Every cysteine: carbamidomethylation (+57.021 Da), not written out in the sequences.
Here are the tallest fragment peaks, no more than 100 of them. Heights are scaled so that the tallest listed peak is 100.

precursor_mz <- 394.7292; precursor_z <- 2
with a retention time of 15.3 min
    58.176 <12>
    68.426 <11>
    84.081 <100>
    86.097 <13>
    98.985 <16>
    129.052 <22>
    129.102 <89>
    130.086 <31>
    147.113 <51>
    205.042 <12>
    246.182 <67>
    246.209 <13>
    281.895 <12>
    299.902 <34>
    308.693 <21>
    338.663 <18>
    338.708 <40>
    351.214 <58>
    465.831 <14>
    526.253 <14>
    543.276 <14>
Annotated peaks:
147.11  y_1 +K
246.18  y_2 +V
543.28  b_5
129.10  y_1-H2O
130.09  y_1-NH3
526.25  b_5-NH3
84.08  imm. K-NH3
86.10  imm. L/I
What it could be:
1) KADIDVK	0.90
Calculated mass: 787.4440 Da; Explained intensity: 57%; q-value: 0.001; Protein match: Foldase protein PrsA (prsA, A0ABM5LUI5); Location: 262-268; Taxon: Bacillus atrophaeus; Stretches of unproven order: K1-D5

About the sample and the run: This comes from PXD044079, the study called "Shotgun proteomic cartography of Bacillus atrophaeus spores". Species sampled: Bacillus atrophaeus ATCC 9372. Spore proteins briefly migrated on SDS-PAGE, excised as a single band, trypsin digested, and analysed by LC-MS/MS on a Q Exactive HF. The sample: strain: ATCC 9372; material: spores; extract: SDS-PAGE single band, trypsin digest. Proteins were cut into peptides with trypsin. Instrument of acquisition: Q Exactive HF.